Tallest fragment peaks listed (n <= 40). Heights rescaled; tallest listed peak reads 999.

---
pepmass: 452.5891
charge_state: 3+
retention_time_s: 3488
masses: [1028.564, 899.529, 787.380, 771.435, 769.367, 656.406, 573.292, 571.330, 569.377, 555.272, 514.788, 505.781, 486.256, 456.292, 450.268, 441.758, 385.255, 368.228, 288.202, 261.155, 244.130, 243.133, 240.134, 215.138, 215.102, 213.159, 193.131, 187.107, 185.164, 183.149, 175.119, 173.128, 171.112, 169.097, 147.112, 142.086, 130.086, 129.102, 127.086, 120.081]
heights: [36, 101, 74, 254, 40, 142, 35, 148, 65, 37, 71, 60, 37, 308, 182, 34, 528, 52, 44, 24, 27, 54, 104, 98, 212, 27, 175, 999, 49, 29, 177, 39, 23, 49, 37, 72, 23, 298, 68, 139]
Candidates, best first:
1. DVIEKDSLAPIR | confident
Molecular formula: C59H102N16O20
Calculated monoisotopic mass: 1354.7456 Da
Explained intensity: 81%
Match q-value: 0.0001
Order not fixed by the main ion series: D1-V2
Interpreted peaks: internal AP (169.097) | y(1) (175.119) | internal VI-CO (185.164) | a(2) (187.107) | y(3)^2+ (193.131) | internal VI (213.159) | b(2) (215.102) | internal IE-CO (215.138) | internal IE (243.133) | internal KD (244.130) | y(2) (288.202) | y(3)-NH3 (368.228) | y(3) (385.255) | y(8)-NH3^2+ (441.758) | y(8)^2+ (450.268) | y(4) (456.292) | b(9)^2+ (486.256) | y(9)-H2O^2+ (505.781) | y(9)^2+ (514.788) | y(5) (569.377) | y(10)^2+ (571.330) | y(6) (656.406) | b(7)-H2O (769.367) | y(7) (771.435) | b(7) (787.380) | y(8) (899.529) | y(9) (1028.564)

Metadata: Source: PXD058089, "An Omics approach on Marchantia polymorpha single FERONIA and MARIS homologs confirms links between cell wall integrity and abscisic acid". Sampled organism(s): Marchantia polymorpha. Sample details: run type: fraction series; material: thallus with rhizoids; pooled conditions: Tak-1, Tak-2, Mpfer-1, Mpmri-1; extract: strong cation exchange fractionation; fraction: SCX fraction 7. The protease here was trypsin. The measurements used Q Exactive Plus as the mass spectrometer and HCD for fragmentation.